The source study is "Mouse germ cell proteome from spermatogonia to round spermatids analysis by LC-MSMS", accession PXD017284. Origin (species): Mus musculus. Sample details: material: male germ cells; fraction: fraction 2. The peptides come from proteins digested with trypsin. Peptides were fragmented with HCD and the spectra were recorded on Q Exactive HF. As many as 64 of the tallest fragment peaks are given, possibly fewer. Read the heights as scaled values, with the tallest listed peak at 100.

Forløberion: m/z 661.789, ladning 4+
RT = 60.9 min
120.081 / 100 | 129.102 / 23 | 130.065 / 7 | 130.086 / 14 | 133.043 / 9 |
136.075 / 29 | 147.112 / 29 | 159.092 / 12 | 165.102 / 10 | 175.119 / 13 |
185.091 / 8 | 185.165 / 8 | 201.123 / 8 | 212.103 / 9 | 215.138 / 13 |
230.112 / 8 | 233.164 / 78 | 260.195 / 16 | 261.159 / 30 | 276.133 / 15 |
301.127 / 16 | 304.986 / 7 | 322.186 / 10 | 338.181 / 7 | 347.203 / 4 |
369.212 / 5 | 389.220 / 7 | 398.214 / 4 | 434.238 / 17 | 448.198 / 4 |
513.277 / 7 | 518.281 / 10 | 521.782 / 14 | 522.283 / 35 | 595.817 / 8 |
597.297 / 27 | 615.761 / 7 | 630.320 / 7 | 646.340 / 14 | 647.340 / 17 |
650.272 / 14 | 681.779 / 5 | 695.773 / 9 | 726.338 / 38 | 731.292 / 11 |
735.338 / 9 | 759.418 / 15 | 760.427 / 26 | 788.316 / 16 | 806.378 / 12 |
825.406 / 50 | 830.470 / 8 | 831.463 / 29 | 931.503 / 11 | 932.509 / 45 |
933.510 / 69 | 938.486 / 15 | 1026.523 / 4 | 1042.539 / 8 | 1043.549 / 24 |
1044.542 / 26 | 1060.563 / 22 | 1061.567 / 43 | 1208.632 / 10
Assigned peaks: 175.119 = y1; 347.203 = y3; 434.238 = y4; 597.297 = y5; 726.338 = y6; 825.406 = y7; 938.486 = y8; 301.127 = b2; 448.198 = b3; 615.761 = b11^2; 695.773 = b12^2; 731.292 = b13^2; 788.316 = b14^2; 165.102 = y3-H2O^2; 338.181 = int. LHS; 120.081 = imm F; 133.043 = imm C(cam); 136.075 = imm Y
What it could be:
1. YHFLHSSDGEGC[Carbamidomethyl]ANMLVEYSTAR | 99%
Matched intensity: 32% | Source protein: Golgi to ER traffic protein 4 homolog (Get4, Q9D1H7) | Position in protein: 164-186 | Protein's organism: Mus musculus | Precursor neutral mass: 2643.127 Da
Likely co-fragmented peptide: LFQTALQEEIK, 2+, precursor 660.36. Ions: 147.112 = y1; 260.195 = y2; 261.159 = b2; 389.220 = b3; 518.281 = y4; 646.340 = y5; 759.418 = y6; 931.503 = y8